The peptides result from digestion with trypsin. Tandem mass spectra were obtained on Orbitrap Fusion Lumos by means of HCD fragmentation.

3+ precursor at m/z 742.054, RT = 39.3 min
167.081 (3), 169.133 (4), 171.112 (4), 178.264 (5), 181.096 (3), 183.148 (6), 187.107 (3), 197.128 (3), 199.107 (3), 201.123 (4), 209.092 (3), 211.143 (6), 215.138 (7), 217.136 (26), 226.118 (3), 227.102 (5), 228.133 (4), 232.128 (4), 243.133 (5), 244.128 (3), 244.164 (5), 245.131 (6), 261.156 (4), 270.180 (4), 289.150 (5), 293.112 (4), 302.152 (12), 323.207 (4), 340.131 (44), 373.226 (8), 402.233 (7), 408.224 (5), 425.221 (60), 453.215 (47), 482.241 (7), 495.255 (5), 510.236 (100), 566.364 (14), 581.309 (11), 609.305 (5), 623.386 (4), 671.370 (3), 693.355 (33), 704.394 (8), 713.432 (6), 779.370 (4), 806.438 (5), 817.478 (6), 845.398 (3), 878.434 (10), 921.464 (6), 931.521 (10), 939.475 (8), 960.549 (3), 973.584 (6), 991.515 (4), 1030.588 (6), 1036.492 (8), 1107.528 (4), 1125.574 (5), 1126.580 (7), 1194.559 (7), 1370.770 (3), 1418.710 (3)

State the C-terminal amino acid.
K, that is, lysine.

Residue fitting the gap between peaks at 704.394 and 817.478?
It works out to 113.084, which fits leucine or isoleucine (L/I) (residue mass 113.084).

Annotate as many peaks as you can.
261.156 y(3) +GGK, 408.224 y(4) +F, 495.255 y(5) +S, 693.355 y(7) +PT, 806.438 y(8) +L, 921.464 y(9) +D, 1036.492 y(10) +D, 1107.528 y(11) +A, 1194.559 y(12) +S, 704.394 b(6), 817.478 b(7) +I, 931.521 b(9) +GG, 1030.588 b(10) +V, 1418.710 b(14), 187.107 y(2)-NH3, 244.128 y(3)-NH3, 510.236 y(10)-NH3 2+, 211.143 b(2)-NH3, 228.133 int IGG

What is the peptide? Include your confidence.
KVAEYLIGGVSADDLPTSFGGK [99%]

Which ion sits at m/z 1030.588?
mz=1030.588; ion=b(10); description=the first 10 residues (KVAEYLIGGV), charge 1+

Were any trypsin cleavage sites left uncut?
Missed sites: 1, after K1.

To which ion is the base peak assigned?
The peak at m/z 510.236 belongs to y(10)-NH3 2+, i.e. the last 10 residues (DDLPTSFGGK), charge 2+ after loss of ammonia.

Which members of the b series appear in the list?
b6, b7, b9, b10 and b14.